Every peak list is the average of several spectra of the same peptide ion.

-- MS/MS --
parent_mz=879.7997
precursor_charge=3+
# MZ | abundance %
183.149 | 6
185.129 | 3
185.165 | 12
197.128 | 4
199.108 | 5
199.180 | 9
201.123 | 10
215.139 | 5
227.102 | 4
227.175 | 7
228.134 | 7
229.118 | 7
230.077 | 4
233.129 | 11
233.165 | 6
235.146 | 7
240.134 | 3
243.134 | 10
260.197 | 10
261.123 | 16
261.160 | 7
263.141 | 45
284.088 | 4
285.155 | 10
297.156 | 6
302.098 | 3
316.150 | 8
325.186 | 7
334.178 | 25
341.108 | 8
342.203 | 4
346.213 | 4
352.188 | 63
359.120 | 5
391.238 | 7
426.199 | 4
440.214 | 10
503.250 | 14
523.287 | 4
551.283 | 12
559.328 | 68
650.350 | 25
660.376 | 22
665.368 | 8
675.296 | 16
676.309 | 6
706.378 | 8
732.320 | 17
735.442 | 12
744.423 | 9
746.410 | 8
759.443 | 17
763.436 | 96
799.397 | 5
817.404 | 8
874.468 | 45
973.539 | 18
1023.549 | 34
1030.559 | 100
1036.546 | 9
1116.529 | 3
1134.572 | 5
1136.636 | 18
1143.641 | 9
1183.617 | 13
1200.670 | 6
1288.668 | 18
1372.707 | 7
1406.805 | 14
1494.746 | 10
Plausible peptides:
1. VPENPIIPYIEGDGIGVDVTPAMLK (99%)
PTMs: none
Chemical formula: C120H193N27O37S
Calculated monoisotopic mass: 2636.3771 Da
Intensity explained: 67%
Cleavages seen: 17 of 24
Species: Escherichia coli
Residues the ladder does not order: V1-P2, E3-N4, P5-I6, P8-Y9, G12-D13, P21-A22, L24-K25
Peak annotations:
- 260.197: y2
- 391.238: y3
- 559.328: y5
- 660.376: y6
- 759.443: y7
- 874.468: y8
- 973.539: y9
- 1030.559: y10
- 1143.641: y11
- 1200.670: y12
- 1372.707: y14
- 197.128: b2
- 440.214: b4
- 650.350: b6
- 763.436: b7
- 1023.549: b9
- 1136.636: b10
- 1494.746: b14
- 746.410: b7-NH3
- 735.442: a7
- 199.108: internal TP
- 199.180: internal II-CO
- 201.123: internal VT
- 215.139: internal IE-CO
- 227.102: internal PE
- 227.175: internal II
- 228.134: internal GIG
- 230.077: internal GDG
- 233.129: internal PY-CO
- 243.134: internal IE
- 261.123: internal PY
- 284.088: internal EGD-H2O
- 302.098: internal EGD
- 316.150: internal DVT
- 325.186: internal NPI
- 359.120: internal EGDG
- 503.250: internal PYIE
- 551.283: internal PENPI
- 675.296: internal PYIEGD
- 676.309: internal PYIEGD M+1

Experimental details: Organism of origin: Escherichia coli. Which fragmentation method? HCD.